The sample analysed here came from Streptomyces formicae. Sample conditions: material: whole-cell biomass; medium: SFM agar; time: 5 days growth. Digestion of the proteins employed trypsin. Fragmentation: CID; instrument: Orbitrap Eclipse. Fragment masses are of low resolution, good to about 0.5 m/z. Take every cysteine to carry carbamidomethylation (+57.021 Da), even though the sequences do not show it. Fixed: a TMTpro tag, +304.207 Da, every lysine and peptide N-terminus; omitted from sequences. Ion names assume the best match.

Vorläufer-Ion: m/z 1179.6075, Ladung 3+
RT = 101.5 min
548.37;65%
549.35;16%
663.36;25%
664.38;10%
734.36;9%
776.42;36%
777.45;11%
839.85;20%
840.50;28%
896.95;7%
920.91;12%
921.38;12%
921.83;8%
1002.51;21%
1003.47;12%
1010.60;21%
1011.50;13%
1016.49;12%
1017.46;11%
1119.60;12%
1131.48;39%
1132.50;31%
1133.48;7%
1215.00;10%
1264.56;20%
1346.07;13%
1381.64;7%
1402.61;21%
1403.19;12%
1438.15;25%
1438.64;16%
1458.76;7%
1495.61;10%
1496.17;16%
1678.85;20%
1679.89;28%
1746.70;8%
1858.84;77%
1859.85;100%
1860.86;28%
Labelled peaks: [(548.37, "y2"), (549.35, "y2 isotope"), (663.36, "y3"), (664.38, "y3 isotope"), (734.36, "y4"), (776.42, "b5"), (777.45, "b5 isotope"), (839.85, "y13^2+"), (896.95, "y14^2+"), (920.91, "b14-H2O^2+"), (1002.51, "b7"), (1003.47, "b7 isotope"), (1010.60, "y6"), (1011.50, "y6 isotope"), (1215.00, "b20^2+"), (1264.56, "b21^2+"), (1346.07, "b22^2+"), (1381.64, "y22^2+"), (1402.61, "b23^2+"), (1438.15, "b24^2+"), (1458.76, "b11"), (1495.61, "b25^2+"), (1678.85, "y13"), (1858.84, "b14"), (1859.85, "b14 isotope")]
Peptide: VTEAAPEPDDEWTLPGGTAWVYLADPK
How sure: 0.90
Molecular formula: C150[13C]14H244N32[15N]4O50
Calculated monoisotopic mass: 3535.8008 Da
Explained intensity: 69%
Cleavages seen: 11 of 26
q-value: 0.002
Protein's organism: Streptomyces formicae
Precursor neutral mass: 3535.801 Da
Termini: one end was not made by the enzyme